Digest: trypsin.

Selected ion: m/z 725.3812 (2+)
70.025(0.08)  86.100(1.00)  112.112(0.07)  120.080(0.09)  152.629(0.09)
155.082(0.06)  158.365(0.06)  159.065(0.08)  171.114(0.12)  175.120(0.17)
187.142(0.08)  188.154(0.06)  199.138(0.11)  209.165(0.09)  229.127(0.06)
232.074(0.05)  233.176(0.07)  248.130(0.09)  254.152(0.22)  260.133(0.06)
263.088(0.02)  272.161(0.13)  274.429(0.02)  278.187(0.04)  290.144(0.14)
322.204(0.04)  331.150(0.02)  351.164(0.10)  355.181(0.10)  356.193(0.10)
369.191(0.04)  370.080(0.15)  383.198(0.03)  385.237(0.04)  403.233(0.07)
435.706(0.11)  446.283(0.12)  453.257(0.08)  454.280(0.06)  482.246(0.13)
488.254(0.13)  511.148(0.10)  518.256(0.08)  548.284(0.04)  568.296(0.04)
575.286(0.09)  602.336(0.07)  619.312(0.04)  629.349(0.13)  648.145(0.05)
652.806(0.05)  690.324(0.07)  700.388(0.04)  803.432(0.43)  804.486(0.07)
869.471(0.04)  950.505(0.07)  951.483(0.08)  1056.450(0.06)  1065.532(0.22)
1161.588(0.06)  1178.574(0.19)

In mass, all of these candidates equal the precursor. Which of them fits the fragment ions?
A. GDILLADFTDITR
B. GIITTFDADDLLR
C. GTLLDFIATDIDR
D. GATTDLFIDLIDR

(C)
Totals of matched b and y ions: 1 for A, 4 for B, 12 for C and 4 for D.

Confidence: confident
Interpreted peaks:
86.100: Imm-L/I
803.432: y7
1065.532: y9
254.152: b3-18
1178.574: y10
175.120: y1
290.144: y2
272.161: b3
629.349: b6-18
482.246: b5-18
120.080: Imm-F
518.256: y4
690.324: y6
950.505: y8
403.233: y3
1161.588: y10-17
385.237: b4
619.312: y5